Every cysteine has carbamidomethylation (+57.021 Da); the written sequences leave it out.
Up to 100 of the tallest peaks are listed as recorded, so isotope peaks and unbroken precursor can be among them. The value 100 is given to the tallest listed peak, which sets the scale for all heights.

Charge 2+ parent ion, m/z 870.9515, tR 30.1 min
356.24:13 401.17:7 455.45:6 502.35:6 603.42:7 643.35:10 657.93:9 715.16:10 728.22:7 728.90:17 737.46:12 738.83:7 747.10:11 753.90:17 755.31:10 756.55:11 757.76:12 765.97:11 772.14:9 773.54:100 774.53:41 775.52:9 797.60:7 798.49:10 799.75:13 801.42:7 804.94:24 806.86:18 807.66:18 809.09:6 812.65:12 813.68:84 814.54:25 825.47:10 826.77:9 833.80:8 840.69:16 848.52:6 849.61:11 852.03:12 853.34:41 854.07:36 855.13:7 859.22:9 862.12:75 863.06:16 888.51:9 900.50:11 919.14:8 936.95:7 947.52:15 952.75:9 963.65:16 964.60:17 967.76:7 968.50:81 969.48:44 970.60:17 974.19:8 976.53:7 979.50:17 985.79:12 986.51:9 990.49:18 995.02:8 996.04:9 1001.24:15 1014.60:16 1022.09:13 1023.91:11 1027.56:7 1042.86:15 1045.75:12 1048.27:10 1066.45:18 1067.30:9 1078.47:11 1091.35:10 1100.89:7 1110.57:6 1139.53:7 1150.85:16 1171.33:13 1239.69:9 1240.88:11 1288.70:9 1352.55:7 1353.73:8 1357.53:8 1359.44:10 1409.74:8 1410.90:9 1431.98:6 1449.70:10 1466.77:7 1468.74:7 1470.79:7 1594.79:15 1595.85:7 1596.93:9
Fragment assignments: y5 (502.35) | y6 (603.42) | y8 (773.54) | y9 (888.51) | y15++ (813.68) | b3 (401.17) | b7 (853.34) | b8 (968.50) | b11 (1239.69) | b12 (1352.55) | b13 (1409.74) | b14 (1466.77) | b15 (1594.79) | y8-NH3 (756.55) | b14-NH3 (1449.70) | a7 (825.47) | a10 (1110.57) | precursor-H2O++ (862.12) | y8 M+1 (774.53) | b8 M+1 (969.48) | b13 M+1 (1410.90) | b15 M+1 (1595.85)
Sequences that fit:
1) DREGFFTN[Deamidated]GLTLGGKK (99%)
Chemical formula: C77H121N21O25
Bond coverage: 10 of 15
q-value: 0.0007
Protein: Profilin-2 (Pfn2, Q9EPC6)
Residues: 55-70
Taxon: Rattus norvegicus
Neutral mass: 1739.888 Da
Order not shown by the fragments: R2-E3, G4-T7, G9-L10

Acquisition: Material from Rattus norvegicus was analysed. Sample conditions: strain: Brown Norway; material: retina; health: ocular hypertension; treatment: hypertonic saline episcleral vein injection; time: 3 weeks after ocular hypertension. The proteins underwent trypsin digestion. Tandem mass spectra were obtained on LTQ Orbitrap Velos. Expect fragment mass errors of up to 0.5 m/z.